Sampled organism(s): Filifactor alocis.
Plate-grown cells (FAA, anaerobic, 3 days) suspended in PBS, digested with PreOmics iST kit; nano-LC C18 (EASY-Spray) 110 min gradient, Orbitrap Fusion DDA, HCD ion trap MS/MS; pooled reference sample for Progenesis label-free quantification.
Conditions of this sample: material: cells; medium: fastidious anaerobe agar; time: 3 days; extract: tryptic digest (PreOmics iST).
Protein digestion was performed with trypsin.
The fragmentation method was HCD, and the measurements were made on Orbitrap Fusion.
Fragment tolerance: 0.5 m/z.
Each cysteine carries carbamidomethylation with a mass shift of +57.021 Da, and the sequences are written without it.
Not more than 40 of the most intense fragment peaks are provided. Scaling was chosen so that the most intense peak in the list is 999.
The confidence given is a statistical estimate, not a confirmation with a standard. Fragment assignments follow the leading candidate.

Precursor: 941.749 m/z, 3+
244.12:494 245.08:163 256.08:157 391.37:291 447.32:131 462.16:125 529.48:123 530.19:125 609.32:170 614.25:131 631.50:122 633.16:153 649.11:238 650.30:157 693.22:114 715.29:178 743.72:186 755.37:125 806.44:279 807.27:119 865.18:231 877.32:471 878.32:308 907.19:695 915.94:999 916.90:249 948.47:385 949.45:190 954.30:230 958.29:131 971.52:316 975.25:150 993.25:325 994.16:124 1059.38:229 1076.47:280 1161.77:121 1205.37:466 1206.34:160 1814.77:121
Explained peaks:
y2	244.12
y3	391.37
y4	462.16
y7	806.44
y8	877.32
y9	948.47
y10	1076.47
y11	1205.37
y17^2+	915.94
b7	649.11
b9	865.18
b10	993.25
y10-NH3	1059.38
b10-H2O	975.25
y17-H2O^2+ or y17-NH3^2+	907.19
y7 iso1	807.27
y8 iso1	878.32
y9 iso1	949.45
b10 iso1	994.16
y11 iso1	1206.34
Match: SDSSSNATDQPASNQQEQAANTEAFPK
Reliability: high
Formula: C113H175N35O50; Calculated monoisotopic mass: 2822.2227 Da; Explained intensity: 67%; Bonds covered: 11 of 26; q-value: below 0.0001; Protein match: Antioxidant, AhpC/TSA family (HMPREF0389_01080, D6GQV4); Location: 26-52; Taxon: Filifactor alocis; Neutral mass: 2822.225 Da; Order not shown by the fragments: S1-A7, T8-D9, P11-Q16, N21-E23, P26-K27